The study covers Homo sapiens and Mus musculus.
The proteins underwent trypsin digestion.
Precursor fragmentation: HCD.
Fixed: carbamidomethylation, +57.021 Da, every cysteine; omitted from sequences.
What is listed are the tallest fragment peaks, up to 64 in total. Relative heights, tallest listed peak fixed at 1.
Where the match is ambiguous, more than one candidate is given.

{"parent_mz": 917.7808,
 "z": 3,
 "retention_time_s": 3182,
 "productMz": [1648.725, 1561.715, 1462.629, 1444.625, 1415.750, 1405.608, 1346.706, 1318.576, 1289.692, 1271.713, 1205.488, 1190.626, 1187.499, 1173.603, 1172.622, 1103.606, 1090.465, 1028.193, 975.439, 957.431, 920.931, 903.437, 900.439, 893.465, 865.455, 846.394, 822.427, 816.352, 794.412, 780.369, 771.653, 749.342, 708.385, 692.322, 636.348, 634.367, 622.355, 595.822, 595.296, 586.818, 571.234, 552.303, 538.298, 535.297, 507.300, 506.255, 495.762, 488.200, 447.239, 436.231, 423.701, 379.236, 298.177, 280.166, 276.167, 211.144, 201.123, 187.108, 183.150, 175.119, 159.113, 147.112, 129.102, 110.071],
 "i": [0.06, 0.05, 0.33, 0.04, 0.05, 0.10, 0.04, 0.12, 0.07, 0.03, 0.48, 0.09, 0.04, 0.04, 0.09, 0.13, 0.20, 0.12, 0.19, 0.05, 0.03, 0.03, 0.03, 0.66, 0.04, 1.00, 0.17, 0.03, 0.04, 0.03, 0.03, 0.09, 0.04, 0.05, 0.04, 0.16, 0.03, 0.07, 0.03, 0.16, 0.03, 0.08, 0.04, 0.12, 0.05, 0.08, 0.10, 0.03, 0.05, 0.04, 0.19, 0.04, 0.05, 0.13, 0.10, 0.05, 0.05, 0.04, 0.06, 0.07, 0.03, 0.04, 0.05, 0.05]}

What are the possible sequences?
1) LGQHVVGMAPLSVGSLDDEPGGETETR, 99%

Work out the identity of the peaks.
{"y1 +R": 175.119, "y2 +T": 276.167, "y4 +TE": 506.255, "y6 +GE": 692.322, "y7 +G": 749.342, "y8 +P": 846.394, "y8++": 423.701, "y9 +E": 975.439, "y10 +D": 1090.465, "y11 +D": 1205.488, "y12 +L": 1318.576, "y13 +S": 1405.608, "y14 +G": 1462.629, "y16 +SV": 1648.725, "b4": 436.231, "b5 +V": 535.297, "b6 +V": 634.367, "b8 +GM": 822.427, "b9 +A": 893.465, "b9++": 447.239, "b10++ +P": 495.762, "b11 +L": 1103.606, "b11++": 552.303, "b12 +S": 1190.626, "b12++": 595.822, "b13 +V": 1289.692, "y9-H2O": 957.431, "y14-H2O": 1444.625, "y16-NH3++": 816.352, "y18-H2O++": 920.931, "b12-H2O": 1172.622, "b12-NH3": 1173.603, "b12-H2O++": 586.818, "b13-H2O++": 636.348, "b15-H2O": 1415.750, "b15-H2O++": 708.385, "a5": 507.300, "internal SV-CO": 159.113, "internal PL-CO": 183.150, "internal SV": 187.108, "internal LS": 201.123, "internal PL": 211.144, "internal PLS-H2O": 280.166, "internal PLS": 298.177, "internal PGGETE": 571.234, "imm H": 110.071}

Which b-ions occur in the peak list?
b4, b5, b6, b8, b9, b10, b11, b12 and b13.